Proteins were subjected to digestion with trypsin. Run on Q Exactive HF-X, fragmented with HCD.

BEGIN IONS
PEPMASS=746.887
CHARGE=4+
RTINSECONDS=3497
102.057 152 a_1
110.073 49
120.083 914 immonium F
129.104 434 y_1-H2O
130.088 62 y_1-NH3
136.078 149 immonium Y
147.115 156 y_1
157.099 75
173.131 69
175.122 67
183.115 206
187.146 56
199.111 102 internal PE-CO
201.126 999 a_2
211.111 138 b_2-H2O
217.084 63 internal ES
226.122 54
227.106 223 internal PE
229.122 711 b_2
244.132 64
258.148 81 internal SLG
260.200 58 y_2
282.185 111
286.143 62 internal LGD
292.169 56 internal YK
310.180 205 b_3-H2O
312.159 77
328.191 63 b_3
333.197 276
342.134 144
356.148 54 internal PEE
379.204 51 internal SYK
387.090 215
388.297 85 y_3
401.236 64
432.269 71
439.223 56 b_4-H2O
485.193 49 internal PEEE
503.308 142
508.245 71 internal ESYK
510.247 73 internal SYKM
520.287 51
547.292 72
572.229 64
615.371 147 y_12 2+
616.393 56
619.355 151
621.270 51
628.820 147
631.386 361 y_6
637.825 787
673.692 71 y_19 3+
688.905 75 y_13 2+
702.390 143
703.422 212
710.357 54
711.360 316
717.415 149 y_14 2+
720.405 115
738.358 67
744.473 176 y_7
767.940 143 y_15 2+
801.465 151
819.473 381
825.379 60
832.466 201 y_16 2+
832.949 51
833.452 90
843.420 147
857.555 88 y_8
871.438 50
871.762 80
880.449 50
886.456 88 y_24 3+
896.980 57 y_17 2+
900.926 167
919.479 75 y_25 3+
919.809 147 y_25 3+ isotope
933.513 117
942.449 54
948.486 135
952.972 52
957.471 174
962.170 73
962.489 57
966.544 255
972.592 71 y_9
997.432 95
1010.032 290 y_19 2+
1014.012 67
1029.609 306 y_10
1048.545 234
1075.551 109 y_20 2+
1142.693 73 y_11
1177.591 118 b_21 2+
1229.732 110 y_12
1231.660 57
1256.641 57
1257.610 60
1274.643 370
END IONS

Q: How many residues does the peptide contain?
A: Peptide length = 27 residues.

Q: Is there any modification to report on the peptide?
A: No, there is none to report.

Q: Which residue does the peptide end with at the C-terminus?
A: Residue: lysine (K).

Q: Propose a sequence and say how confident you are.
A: EVVESYKMPEEETGFSLGDLLGADKLK
Certainty: confident
Other possibilities: n/a
Likely co-fragmented peptide: DKLYVTVFPEDTESIAVWK/3 at m/z 747.40, with 244.13: b_2, 333.20: y_2, 432.27: y_3, 503.31: y_4, 520.29: b_4, 616.39: y_5, 619.36: b_5, 703.42: y_6, 720.41: b_6, 819.47: b_7, 933.51: y_8, 966.54: b_8, 1048.55: y_9, 1274.64: y_11